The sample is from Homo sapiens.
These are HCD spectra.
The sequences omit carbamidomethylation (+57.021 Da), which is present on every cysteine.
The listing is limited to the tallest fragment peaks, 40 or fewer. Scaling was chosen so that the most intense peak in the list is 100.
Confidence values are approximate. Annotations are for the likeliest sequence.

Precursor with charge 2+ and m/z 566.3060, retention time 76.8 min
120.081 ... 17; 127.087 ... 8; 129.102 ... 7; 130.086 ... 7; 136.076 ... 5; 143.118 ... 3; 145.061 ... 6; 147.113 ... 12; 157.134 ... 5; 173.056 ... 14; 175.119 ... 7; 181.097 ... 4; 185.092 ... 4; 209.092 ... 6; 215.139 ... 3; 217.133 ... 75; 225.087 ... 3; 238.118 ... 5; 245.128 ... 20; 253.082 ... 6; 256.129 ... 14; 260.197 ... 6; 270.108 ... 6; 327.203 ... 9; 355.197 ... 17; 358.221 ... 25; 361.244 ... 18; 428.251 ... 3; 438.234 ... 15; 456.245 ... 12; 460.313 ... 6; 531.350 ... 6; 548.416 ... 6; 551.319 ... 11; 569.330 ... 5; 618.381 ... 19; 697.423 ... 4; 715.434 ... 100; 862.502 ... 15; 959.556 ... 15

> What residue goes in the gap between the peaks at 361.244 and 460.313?
The separation is 99.069, consistent with valine (V) at residue mass 99.068.

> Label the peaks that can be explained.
[(147.113, "y1"), (260.197, "y2"), (361.244, "y3"), (460.313, "y4"), (531.350, "y5"), (618.381, "y6"), (715.434, "y7"), (358.221, "y7^2"), (862.502, "y8"), (959.556, "y9"), (173.056, "b1"), (270.108, "b2"), (129.102, "y1-H2O"), (130.086, "y1-NH3"), (697.423, "y7-H2O"), (145.061, "a1"), (185.092, "int(PS)"), (215.139, "int(TI)"), (217.133, "int(PF-CO)"), (238.118, "int(PSA-H2O)"), (245.128, "int(PF)"), (256.129, "int(PSA)"), (355.197, "int(PSAV)"), (456.245, "int(PSAVT)"), (569.330, "int(PSAVTI)"), (120.081, "imm. F")]

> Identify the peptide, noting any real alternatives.
(+43.01)-EPFPSAVTIK
Reliability: very high

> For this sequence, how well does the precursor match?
+0.2 ppm, based on a calculated m/z of 566.3059.

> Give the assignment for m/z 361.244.
Assignment for m/z 361.244: y3, i.e. the last 3 residues (TIK), charge 1+.